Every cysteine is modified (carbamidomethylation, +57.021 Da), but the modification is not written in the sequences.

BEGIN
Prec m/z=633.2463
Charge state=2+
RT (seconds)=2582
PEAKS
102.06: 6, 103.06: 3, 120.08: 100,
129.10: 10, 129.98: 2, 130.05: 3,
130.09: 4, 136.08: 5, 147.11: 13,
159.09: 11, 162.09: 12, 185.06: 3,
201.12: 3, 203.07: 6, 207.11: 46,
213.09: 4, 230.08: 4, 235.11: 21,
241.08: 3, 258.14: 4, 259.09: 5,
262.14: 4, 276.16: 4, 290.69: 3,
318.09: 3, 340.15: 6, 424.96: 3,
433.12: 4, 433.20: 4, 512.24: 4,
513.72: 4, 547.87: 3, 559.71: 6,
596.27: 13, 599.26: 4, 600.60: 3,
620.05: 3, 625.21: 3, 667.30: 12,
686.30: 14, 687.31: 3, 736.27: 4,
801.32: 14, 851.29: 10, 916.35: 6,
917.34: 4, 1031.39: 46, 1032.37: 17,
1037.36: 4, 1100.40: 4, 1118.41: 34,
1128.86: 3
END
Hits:
1. FSN[Deamidated]DDSSSYDK (near certain)
Chemical formula: C52H72N12O25
Error: +3.9 ppm
Explained intensity: 68%
Cleavages seen: 9 of 10
From protein: Ral GTPase-activating protein subunit beta (RALGAPB, Q86X10)
Protein positions: 641-651
Organism: Homo sapiens
Measured neutral mass: 1264.478 Da
Interpreted peaks: 120.08: Imm-F | 129.10: y1-H2O | 130.09: y1-NH3 | 136.08: Imm-Y | 147.11: y1 | 185.06: internal SN[Deamidated]-H2O | 203.07: internal SN[Deamidated] | 207.11: a2 | 235.11: b2 | 262.14: y2 | 318.09: internal SN[Deamidated]D | 433.12: internal SN[Deamidated]DD | 512.24: y4 | 559.71: y10^2 | 599.26: y5 | 686.30: y6 | 801.32: y7 | 916.35: y8 | 1031.39: y9 | 1100.40: y10-H2O | 1118.41: y10

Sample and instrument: The sample originates from Homo sapiens. Protease used: trypsin. Fragmentation type: HCD.